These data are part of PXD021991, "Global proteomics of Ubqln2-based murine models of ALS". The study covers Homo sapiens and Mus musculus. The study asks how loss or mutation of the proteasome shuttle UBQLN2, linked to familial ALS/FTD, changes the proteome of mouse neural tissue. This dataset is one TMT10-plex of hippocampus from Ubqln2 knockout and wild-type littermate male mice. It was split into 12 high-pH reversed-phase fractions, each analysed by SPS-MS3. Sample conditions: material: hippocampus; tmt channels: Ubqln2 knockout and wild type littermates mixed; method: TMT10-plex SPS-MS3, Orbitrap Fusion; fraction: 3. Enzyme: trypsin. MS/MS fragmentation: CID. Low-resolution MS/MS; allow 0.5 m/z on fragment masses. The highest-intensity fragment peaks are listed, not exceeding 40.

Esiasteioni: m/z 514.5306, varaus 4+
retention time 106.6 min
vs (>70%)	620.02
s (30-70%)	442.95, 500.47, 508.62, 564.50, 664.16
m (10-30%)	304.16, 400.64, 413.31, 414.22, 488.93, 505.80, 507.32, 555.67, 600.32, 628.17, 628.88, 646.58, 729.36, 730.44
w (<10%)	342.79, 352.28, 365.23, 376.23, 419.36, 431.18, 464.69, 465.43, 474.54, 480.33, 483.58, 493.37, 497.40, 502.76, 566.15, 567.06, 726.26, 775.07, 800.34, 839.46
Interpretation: [+229.1629]-LAWEAQQAHFHMK[+229.1629] [99%]
Modifications: a TMT 6/10/11-plex tag on the N-terminus and a TMT 6/10/11-plex tag on K13
Mass error: +0.3 ppm
Share of listed intensity explained: 44%
Backbone bonds with an ion: 7 of 12
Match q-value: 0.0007
Measured neutral mass: 2054.093 Da
Stretches of unproven order: L1-A2, A8-H11
Fragment matches:
  376.23 y(1)
  414.22 b(2)
  419.36 y(8)(3+)
  442.95 y(9)(3+)
  464.69 b(6)(2+) or y(5)(2+)
  500.47 y(6)(2+)
  507.32 y(2)
  564.50 y(7)(2+) or b(8)(2+)
  600.32 b(3)
  628.17 y(8)(2+)
  664.16 y(9)(2+)
  729.36 b(4)
  730.44 b(4) iso1
  775.07 b(11)(2+)
  800.34 b(5)